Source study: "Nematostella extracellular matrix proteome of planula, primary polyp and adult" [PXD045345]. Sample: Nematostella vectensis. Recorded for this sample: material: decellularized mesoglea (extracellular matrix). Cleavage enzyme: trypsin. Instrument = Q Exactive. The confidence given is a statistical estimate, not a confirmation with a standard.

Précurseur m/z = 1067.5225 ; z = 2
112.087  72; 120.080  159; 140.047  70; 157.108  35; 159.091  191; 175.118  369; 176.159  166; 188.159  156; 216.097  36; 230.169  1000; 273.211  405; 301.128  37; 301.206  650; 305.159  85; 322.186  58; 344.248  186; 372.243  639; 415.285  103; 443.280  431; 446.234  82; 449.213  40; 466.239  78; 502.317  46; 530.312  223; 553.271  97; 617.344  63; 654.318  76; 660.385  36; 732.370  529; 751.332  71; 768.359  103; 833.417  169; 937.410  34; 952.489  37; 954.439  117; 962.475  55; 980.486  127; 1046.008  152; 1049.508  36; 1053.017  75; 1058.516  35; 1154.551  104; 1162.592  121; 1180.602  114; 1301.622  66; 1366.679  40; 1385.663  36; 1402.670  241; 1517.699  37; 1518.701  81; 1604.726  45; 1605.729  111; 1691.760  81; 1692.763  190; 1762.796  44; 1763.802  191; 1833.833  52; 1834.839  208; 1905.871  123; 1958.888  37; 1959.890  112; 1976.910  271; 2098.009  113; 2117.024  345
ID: [TMT6plex]-AAASSDTFSLWNTSGSFR
Estimated probability: 0.99
Modified residues: a TMT 6/10/11-plex tag on the N-terminus | Error: -1.2 ppm | Explained intensity: 74% | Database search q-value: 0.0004 | Protein match: Methylcrotonoyl-CoA carboxylase subunit alpha, mitochondrial (NEMVEDRAFT_v1g162924, A7RUP0)
Peak identities: y1+ = 175.118 | y2+ = 322.186 | y4+ = 466.239 | y5+ = 553.271 | y6+ = 654.318 | y7+ = 768.359 | y8+ = 954.439 | y10+ = 1154.551 | y11+ = 1301.622 | y12+ = 1402.670 | y13+ = 1517.699 | y14+ = 1604.726 | y15+ = 1691.760 | y16+ = 1762.796 | y17+ = 1833.833 | b1+ = 301.206 | b2+ = 372.243 | b3+ = 443.280 | b4+ = 530.312 | b5+ = 617.344 | b6+ = 732.370 | b7+ = 833.417 | b8+ = 980.486 | b10+ = 1180.602 | b11+ = 1366.679 | y1-H2O+ = 157.108 | y2-NH3+ = 305.159 | y4-NH3+ = 449.213 | y7-NH3+ = 751.332 | y8-NH3+ = 937.410 | b8-H2O+ = 962.475 | b9-H2O+ = 1049.508 | b10-H2O+ = 1162.592 | a1+ = 273.211 | a2+ = 344.248 | a3+ = 415.285 | a4+ = 502.317 | a8+ = 952.489 | precursor-H2O++ = 1058.516 | internal NT = 216.097 | internal WN = 301.128 | Imm-R-NH3 = 112.087 | Imm-F = 120.080 | Imm-W = 159.091 | intact tag = 230.169